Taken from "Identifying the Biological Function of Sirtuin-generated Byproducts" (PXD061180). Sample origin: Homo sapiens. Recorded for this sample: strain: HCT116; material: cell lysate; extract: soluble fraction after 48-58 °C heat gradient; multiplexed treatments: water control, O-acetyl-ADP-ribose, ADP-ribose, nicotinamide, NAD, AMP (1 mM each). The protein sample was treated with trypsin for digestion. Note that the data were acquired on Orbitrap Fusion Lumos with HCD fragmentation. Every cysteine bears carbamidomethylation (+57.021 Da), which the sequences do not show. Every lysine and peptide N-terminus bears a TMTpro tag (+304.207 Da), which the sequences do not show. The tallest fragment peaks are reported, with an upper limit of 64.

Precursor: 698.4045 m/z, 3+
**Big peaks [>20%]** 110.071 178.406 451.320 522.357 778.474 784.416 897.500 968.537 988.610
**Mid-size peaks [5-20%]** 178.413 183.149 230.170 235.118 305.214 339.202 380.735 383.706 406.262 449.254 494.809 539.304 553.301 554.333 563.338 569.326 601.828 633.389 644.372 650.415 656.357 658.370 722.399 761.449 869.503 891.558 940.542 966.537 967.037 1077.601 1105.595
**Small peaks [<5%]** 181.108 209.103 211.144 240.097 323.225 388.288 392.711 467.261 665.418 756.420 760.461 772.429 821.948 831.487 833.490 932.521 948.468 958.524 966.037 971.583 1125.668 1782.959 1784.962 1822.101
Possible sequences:
1. TYSQLAHPIQQAK, probability 99%
Error: -0.5 ppm | Matched intensity: 74% | From protein: Mitochondrial import inner membrane translocase subunit TIM44 (TIMM44, O43615) | Measured neutral mass: 2092.192 Da | Order not shown by the fragments: none
What each peak is: b6 968.537, y6 988.610, H immonium 110.071, b4 784.416, b5 897.500, y1 451.320, y2 522.357, y4 778.474, b7 1105.595, b7^2+ 553.301, y3 650.415, y6^2+ 494.809, y4-NH3 761.449, a7 1077.601, int(PI-CO) 183.149, y5 891.558, int(PIQ) 339.202, b9^2+ 658.370, b2 569.326, b1 406.262, b3 656.357, b10^2+ 722.399, b8^2+ 601.828, y7^2+ 563.338, cleaved tag 305.214, y3-NH3 633.389, a6 940.542, a5 869.503, int(HP) 235.118, int(PI) 211.144, int(PIQQ) 467.261, y4-H2O 760.461, y7 1125.668, y6-NH3 971.583, int(AH-CO) 181.108, b12^2+ 821.948, a4 756.420, int(AH) 209.103